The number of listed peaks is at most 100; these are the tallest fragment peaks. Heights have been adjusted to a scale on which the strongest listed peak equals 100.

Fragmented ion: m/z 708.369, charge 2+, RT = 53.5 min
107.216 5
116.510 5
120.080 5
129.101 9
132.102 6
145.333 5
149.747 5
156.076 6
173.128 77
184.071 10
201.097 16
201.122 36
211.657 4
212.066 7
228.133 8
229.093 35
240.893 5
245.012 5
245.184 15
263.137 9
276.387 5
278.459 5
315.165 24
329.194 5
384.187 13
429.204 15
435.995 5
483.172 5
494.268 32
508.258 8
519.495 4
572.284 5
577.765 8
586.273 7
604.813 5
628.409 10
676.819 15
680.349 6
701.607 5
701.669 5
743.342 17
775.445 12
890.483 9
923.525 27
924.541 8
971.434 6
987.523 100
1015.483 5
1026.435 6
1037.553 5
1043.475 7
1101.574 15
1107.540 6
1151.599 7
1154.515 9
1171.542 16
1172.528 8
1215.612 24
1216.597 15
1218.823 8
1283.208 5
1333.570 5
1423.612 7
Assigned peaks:
ion	m/z
y_1 +L	132.102
y_2 +I	245.184
y_5 +RVQ	628.409
y_6 +M[Oxidation]	775.445
y_7 +D	890.483
y_8 +P	987.523
y_8 2+	494.268
y_9 +N	1101.574
y_10 +N	1215.612
b_2 +SI	201.122
b_3 +N	315.165
b_4 +N	429.204
b_9	1043.475
b_10 +Q	1171.542
b_10 2+	586.273
y_8-CH4SO	923.525
b_5-H2O	508.258
b_10-NH3	1154.515
b_10-NH3 2+	577.765
a_2	173.128
int(NN-CO)	201.097
int(IN)	228.133
int(NN)	229.093
int(PDM[Oxidation]RVQ)	743.342
Call: SINNPDM[Oxidation]RVQIL, 0.99
Theoretical neutral mass: 1414.7238 Da | Protein: ATP-citrate synthase (ACLY, P53396) | Location: 979-990

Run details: Organism: Homo sapiens. Fragmented using HCD.